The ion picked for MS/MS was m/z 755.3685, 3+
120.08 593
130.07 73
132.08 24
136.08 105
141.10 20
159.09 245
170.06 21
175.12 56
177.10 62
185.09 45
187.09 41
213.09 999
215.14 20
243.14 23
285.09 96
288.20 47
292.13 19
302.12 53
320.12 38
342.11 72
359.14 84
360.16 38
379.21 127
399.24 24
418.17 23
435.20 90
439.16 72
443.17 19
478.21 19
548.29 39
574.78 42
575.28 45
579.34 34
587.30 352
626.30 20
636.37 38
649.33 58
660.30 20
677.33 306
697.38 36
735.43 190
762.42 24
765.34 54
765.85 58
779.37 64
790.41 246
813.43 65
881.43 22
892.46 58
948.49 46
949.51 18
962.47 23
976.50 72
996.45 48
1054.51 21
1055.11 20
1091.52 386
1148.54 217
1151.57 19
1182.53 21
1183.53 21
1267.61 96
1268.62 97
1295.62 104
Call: FVNSTYEKFGDEGLELIM(ox)R (confidence 0.90)
Bond coverage: 5 of 18
Precursor neutral mass: 2263.084 Da
Peak labels: 175.12 y1 +R | 976.50 y8 | 1091.52 y9 +D | 1148.54 y10 +G | 574.78 y10++ | 1295.62 y11 +F | 120.08 immonium F | 136.08 immonium Y | 575.28 y10++ isotope

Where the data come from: The origin of the sample is Homo sapiens. Fragmented by HCD.